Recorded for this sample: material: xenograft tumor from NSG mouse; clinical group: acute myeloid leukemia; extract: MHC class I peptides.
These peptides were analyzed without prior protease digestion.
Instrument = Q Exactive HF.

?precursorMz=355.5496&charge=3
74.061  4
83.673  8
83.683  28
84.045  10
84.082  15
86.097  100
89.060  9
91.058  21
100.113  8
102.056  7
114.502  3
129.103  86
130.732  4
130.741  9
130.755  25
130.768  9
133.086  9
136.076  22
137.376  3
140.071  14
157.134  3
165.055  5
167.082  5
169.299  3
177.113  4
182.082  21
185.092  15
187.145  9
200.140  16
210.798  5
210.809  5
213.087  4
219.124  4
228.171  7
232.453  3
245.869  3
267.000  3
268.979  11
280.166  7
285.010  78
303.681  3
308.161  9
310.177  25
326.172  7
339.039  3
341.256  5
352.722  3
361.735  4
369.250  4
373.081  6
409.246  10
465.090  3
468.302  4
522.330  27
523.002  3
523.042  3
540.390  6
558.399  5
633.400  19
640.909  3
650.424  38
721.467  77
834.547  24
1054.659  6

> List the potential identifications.
- ETIAKLVKY: secure, 99%

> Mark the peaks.
74.061	Imm-T
84.045	Imm-E-H2O
84.082	Imm-K-NH3
86.097	Imm-L/I
102.056	a1
136.076	Imm-Y
182.082	y1
200.140	AK internal
213.087	b2-H2O
228.171	VK internal
310.177	y2
326.172	b3-H2O
341.256	KLV internal
352.722	y6-NH3(2+)
409.246	y3
468.302	y8(2+)
522.330	y4
633.400	y5-NH3
650.424	y5
721.467	y6
834.547	y7

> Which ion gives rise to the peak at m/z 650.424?
Peak m/z 650.424 -> y5: the last 5 residues (KLVKY), charge 1+.

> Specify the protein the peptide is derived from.
Glutamine--fructose-6-phosphate aminotransferase [isomerizing] 1 (GFPT1, Q06210), residues 150 to 158.

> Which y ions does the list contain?
y1, y2, y3, y4, y5, y6, y7 and y8.

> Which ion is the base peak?
The ion Imm-L/I gives the peak at m/z 86.097; it corresponds to the immonium ion of leucine or isoleucine.